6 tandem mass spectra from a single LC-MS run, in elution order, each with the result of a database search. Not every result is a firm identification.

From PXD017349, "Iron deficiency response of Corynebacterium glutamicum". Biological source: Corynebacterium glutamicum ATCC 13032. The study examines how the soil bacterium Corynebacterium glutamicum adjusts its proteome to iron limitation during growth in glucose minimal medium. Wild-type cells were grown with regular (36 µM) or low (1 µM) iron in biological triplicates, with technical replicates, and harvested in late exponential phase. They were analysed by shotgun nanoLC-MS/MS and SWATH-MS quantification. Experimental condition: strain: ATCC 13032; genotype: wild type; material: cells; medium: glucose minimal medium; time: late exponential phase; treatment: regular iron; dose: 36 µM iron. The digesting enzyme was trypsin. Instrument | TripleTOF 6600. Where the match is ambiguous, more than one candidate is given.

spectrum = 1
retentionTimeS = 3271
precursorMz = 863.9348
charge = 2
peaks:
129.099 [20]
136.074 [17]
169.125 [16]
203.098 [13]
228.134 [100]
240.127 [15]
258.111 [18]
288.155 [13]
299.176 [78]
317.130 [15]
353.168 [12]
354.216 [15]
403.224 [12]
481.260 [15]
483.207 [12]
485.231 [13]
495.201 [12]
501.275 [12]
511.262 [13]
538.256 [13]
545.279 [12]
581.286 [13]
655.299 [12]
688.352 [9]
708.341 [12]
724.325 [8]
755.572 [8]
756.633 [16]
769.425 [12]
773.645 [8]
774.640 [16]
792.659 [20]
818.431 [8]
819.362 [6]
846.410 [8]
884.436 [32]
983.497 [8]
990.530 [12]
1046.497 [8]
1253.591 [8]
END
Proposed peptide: LNAMVTNVDATSVTYK
Posterior probability: 90%
Modified residues: none; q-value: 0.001
Ion assignments: imm Y = 136.074, b2 = 228.134, int(TSV) = 288.155, b3 = 299.176, int(NAM) = 317.130, b5-H2O = 511.262, y8 = 884.436, y9 = 983.497

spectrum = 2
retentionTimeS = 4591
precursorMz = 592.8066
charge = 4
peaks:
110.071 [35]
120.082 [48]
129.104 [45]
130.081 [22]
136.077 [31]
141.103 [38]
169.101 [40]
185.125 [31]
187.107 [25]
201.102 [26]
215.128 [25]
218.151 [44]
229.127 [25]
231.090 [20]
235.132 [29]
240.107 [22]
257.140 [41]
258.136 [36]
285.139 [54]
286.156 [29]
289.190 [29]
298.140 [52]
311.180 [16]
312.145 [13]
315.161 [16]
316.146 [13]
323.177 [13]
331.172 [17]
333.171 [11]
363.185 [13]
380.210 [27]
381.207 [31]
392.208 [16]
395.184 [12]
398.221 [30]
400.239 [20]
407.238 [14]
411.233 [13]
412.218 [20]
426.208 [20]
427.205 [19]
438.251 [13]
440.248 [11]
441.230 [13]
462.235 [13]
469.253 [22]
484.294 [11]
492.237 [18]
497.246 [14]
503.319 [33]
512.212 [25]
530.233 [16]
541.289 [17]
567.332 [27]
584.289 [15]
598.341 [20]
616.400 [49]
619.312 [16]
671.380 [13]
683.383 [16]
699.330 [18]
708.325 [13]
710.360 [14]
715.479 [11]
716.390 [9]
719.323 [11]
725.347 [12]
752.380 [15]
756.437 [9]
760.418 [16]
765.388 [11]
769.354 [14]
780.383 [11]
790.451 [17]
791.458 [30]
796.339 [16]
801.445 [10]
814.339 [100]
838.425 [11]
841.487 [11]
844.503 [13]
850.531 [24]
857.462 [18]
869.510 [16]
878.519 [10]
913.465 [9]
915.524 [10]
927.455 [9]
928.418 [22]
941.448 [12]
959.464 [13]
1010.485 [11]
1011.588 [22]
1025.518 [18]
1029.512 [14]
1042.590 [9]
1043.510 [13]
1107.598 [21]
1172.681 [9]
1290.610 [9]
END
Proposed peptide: HFLADDDLTPAEQAEVLTLAAK
Posterior probability: 99%
Modified residues: none; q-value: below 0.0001
Ion assignments: imm H = 110.071, imm F = 120.082, y1-H2O = 129.104, y2 = 218.151, b4^2 = 235.132, a2 = 257.140, b2 = 285.139, y3 = 289.190, int(PAE) = 298.140, b3-H2O = 380.210, b3 = 398.221, b4 = 469.253, y5 = 503.319, b5 = 584.289, y6 = 616.400, y7 = 715.479, b7-H2O = 796.339, b7 = 814.339, y8 = 844.503

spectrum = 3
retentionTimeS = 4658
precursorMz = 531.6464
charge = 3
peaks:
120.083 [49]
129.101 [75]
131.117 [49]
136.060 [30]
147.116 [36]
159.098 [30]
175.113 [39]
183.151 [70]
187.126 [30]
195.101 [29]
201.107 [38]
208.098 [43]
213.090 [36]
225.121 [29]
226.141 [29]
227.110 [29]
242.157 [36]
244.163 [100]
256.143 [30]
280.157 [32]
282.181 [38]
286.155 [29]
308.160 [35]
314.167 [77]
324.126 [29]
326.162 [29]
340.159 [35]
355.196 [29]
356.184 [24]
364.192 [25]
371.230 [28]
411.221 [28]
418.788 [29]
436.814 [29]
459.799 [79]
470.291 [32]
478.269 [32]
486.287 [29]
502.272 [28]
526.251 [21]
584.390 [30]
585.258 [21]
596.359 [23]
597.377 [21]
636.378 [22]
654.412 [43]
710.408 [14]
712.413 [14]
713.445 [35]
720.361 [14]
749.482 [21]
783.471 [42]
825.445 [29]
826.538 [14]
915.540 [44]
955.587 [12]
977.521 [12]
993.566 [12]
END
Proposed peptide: LQDPLAELVKIEPK
Posterior probability: 90%
Modified residues: none; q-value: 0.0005
Ion assignments: y1-H2O = 129.101, b2-NH3 = 225.121, y2 = 244.163, y3-H2O = 355.196, y3-NH3 = 356.184, y4 = 486.287, y6 = 713.445, y7 = 826.538, y8 = 955.587

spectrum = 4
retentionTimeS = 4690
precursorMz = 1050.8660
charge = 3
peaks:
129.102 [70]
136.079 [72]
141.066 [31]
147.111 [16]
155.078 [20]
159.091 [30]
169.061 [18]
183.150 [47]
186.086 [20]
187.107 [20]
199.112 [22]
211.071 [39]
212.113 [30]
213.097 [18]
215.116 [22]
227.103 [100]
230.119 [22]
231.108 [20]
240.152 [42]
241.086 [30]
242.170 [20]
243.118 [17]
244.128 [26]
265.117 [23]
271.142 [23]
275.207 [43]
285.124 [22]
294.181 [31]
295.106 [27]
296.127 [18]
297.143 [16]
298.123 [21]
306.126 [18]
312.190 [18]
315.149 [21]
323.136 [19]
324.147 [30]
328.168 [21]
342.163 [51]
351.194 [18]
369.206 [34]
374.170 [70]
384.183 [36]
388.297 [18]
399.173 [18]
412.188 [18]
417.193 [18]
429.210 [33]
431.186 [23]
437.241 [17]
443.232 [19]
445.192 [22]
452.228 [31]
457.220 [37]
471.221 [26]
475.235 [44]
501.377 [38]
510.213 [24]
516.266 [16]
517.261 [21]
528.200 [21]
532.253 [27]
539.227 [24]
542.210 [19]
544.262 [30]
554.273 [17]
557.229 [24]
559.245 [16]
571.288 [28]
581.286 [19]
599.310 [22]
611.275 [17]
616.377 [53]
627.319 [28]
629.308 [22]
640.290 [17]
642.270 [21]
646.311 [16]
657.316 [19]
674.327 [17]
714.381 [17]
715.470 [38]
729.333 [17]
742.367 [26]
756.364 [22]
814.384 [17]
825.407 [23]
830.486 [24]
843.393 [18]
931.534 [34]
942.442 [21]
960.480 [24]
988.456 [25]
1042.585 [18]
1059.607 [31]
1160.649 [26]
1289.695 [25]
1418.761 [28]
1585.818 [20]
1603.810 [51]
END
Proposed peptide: ASVGNPEFTGPITYIGQEETQTDVDLLKK
Posterior probability: 90%
Modified residues: none; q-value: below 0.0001
Ion assignments: y1-H2O = 129.102, b2-H2O = 141.066, y1 = 147.111, y2 = 275.207, y3 = 388.297, b5-NH3 = 412.188, b5 = 429.210, y4 = 501.377, y6 = 715.470, y7 = 830.486, y8 = 931.534, b10-H2O = 942.442, y9-NH3 = 1042.585, y9 = 1059.607, y10 = 1160.649, y11 = 1289.695, y12 = 1418.761, y14-H2O = 1585.818, y14 = 1603.810

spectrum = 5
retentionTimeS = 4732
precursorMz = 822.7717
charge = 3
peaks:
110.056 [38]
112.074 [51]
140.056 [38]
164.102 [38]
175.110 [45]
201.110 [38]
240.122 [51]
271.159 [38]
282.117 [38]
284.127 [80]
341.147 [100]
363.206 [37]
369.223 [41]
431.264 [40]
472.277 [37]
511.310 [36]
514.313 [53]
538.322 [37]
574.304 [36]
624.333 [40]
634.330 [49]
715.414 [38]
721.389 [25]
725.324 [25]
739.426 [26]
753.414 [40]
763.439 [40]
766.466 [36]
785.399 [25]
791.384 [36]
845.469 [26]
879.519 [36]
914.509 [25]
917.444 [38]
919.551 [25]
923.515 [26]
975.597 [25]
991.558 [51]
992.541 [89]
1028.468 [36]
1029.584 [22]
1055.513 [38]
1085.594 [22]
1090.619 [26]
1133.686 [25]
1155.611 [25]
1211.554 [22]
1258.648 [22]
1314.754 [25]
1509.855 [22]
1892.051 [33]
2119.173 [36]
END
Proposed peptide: RGGM(ox)AILPQDVPADIAAETIANVK
Posterior probability: 60%
Ion assignments: y4 = 431.264, y8 = 845.469, y10 = 1029.584, b10 = 1055.513, y23^2 = 1155.611

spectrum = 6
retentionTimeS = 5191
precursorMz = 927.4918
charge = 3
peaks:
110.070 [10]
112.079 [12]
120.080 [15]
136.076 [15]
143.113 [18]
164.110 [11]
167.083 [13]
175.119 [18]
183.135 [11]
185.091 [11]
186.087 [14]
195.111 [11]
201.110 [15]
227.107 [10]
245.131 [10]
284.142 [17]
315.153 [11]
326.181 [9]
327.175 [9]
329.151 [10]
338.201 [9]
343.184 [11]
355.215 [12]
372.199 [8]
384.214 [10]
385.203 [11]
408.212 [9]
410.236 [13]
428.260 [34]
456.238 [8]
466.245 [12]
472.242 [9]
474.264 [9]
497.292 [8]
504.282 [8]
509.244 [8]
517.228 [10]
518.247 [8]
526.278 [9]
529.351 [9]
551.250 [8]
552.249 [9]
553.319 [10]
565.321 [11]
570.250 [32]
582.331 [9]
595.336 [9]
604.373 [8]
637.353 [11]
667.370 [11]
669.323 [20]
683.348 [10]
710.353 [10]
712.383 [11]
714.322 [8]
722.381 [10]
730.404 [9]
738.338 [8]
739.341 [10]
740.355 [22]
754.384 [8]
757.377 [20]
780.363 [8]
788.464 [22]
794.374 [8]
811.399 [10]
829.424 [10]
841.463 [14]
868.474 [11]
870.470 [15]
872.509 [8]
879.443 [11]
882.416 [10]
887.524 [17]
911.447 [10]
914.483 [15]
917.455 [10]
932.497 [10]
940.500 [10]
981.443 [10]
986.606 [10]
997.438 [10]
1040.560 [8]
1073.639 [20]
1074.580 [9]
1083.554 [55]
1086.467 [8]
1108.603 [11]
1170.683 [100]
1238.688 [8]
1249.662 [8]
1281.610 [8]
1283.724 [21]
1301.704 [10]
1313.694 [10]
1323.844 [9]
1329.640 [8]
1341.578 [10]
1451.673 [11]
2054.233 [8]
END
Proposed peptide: TTNAEPGSAEQVAAAVLPSVVSIQAITR
Posterior probability: 90%
Modified residues: none; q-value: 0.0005
Ion assignments: y1 = 175.119, b2-H2O = 185.091, b5 = 517.228, y7 = 788.464, y8 = 887.524, y9 = 986.606, y10 = 1073.639, b11 = 1086.467, y11 = 1170.683